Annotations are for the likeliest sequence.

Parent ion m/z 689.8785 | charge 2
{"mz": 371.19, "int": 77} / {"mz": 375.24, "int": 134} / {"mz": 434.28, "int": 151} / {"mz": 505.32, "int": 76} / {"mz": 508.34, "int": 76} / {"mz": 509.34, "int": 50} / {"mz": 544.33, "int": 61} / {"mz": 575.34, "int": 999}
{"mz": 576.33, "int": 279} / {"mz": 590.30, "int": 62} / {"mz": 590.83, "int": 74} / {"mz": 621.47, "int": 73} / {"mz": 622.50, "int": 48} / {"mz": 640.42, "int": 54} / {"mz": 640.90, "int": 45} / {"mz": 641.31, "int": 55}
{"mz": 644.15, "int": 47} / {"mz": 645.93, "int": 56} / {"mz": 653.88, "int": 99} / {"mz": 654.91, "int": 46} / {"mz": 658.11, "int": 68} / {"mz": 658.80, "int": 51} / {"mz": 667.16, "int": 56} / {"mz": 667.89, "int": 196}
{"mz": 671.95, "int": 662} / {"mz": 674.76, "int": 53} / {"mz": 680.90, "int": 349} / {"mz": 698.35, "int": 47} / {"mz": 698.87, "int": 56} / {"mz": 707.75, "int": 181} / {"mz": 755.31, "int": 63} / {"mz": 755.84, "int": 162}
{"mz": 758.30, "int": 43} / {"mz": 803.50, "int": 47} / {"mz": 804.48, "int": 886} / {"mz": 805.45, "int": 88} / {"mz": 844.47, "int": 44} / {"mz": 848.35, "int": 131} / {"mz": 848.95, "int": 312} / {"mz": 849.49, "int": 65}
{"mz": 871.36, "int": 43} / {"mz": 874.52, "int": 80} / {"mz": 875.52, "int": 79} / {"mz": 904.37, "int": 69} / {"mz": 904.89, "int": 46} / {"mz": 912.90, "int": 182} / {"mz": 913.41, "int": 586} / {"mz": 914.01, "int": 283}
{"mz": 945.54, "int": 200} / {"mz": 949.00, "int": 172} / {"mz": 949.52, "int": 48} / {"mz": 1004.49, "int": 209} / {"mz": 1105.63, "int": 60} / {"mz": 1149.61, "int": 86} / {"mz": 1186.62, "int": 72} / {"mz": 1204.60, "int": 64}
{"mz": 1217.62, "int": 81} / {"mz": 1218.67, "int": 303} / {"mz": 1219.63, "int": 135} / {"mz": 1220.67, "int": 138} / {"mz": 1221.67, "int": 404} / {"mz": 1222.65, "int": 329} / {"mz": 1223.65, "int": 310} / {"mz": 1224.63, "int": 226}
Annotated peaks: y3 375.24, y5 575.34, y7 803.50, y8 874.52, y9 945.54, b1 434.28, b2 505.32, b3 576.33, b5 804.48, b6 875.52, b7 1004.49, b8 1105.63, b9 1204.60, b9-H2O 1186.62, precursor-H2O²⁺ 680.90, b5 13C 805.45
ID: (+304.21)-EAAIDAETVR
Match confidence: 99%
Precursor mass error: -0.0 ppm | Bonds covered: 8 of 9 | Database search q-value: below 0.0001 | From protein: Bifunctional F420 biosynthesis protein FbiB (fbiB, A0A291Q8U7) | Residues whose order the peaks leave open: I4-D5

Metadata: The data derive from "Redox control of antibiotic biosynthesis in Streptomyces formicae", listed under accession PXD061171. The specimen is from Streptomyces formicae. Conditions of this sample: material: whole-cell biomass; medium: SFM agar; time: 5 days growth. Digestion was done with trypsin. Fragmentation: CID; instrument: Orbitrap Eclipse. Fragments were measured at unit resolution, so match them within 0.5 m/z.